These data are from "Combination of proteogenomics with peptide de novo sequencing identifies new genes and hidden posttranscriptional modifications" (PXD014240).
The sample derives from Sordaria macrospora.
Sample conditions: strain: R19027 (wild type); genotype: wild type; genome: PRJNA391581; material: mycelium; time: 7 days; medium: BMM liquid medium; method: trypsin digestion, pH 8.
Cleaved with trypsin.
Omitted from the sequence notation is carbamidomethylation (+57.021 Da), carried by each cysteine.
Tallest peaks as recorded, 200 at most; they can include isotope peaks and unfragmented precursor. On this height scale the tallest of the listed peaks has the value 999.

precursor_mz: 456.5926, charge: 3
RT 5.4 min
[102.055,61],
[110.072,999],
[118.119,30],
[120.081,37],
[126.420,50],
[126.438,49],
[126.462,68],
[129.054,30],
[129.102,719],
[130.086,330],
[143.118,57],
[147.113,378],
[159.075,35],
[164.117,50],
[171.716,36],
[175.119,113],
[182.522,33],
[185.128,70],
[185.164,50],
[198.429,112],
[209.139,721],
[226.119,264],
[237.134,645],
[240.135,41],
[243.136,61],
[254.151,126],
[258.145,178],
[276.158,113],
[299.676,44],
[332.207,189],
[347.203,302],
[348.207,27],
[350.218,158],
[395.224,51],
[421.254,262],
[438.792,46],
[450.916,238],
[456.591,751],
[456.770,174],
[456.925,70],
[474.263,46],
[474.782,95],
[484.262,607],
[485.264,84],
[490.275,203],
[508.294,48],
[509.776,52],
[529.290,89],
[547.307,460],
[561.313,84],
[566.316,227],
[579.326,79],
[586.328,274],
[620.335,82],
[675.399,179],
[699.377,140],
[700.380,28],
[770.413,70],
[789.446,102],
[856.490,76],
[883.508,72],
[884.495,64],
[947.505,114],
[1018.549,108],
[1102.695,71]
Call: HVLASANKGTIEK - 0.99
Modifications: none
Calculated mass: 1366.7569 Da
Backbone bonds with an ion: 10 of 12
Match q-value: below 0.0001
Protein match: 3'(2'),5'-bisphosphate nucleotidase (SMACR_04112, A0A8S8ZIN2)
Location: 25-37
Taxon: Sordaria macrospora
Observed mass: 1366.756 Da
Stretches of unproven order: H1-V2, G9-T10
Peak assignments: 102.055 = E immonium, 110.072 = H immonium, 129.102 = y1-H2O, 130.086 = y1-NH3, 147.113 = y1, 159.075 = int. AS, 185.128 = int. LA, 209.139 = a2, 237.134 = b2, 243.136 = int. IE, 258.145 = y2-H2O, 276.158 = y2, 332.207 = b3-H2O, 350.218 = b3, 395.224 = y7^2, 421.254 = b4, 450.916 = p-NH3^3, 456.591 = p^3, 456.925 = p^3 M+1, 474.263 = y9^2, 490.275 = b10^2, 508.294 = b5, 509.776 = y10^2, 529.290 = y5-H2O, 547.307 = y5, 561.313 = b6-H2O, 566.316 = y11^2, 579.326 = b6, 675.399 = y6, 789.446 = y7, 947.505 = y9, 1018.549 = y10